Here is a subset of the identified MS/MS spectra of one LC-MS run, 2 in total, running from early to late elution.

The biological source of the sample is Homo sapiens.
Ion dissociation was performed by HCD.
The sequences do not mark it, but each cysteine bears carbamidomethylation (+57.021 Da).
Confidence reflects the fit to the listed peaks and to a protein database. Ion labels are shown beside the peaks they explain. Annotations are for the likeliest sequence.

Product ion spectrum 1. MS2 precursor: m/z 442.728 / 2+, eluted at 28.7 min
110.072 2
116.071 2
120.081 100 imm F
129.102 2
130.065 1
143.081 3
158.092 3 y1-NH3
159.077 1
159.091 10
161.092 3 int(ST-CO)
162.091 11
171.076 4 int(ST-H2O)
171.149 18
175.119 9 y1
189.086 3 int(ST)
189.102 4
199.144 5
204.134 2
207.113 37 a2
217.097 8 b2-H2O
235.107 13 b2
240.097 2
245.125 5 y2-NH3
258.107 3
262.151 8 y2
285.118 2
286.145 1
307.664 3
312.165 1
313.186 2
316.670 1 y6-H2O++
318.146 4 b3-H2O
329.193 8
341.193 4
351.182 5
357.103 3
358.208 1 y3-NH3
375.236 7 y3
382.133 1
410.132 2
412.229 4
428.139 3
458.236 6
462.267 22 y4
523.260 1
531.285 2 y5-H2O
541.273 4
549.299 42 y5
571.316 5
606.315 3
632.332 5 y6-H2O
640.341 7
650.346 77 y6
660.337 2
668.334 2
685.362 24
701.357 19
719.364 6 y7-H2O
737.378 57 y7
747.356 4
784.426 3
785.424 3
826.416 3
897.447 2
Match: FSTSSLSR, 0.99
Elemental formula: C37H61N11O14
Calculated monoisotopic mass: 883.4399 Da
Bonds covered: 7 of 7
Neutral mass: 883.441 Da

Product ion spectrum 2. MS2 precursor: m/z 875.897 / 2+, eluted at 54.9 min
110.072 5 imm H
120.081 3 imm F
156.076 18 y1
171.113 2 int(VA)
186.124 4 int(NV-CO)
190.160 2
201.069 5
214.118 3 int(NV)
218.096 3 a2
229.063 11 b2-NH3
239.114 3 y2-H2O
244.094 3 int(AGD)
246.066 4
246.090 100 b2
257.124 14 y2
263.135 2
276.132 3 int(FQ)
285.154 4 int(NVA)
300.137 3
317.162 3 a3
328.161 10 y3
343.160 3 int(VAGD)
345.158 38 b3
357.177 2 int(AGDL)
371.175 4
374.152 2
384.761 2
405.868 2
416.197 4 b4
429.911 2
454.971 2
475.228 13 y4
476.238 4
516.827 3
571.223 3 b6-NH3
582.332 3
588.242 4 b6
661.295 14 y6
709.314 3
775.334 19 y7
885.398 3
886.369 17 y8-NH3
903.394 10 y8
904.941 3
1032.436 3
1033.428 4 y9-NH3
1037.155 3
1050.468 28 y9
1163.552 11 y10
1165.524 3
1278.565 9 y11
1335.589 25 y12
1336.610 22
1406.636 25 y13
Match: MNVAGDLFQNGEFATH, 0.99
Elemental formula: C76H111N21O25S
Calculated monoisotopic mass: 1749.7781 Da
Bonds covered: 13 of 15
Neutral mass: 1749.779 Da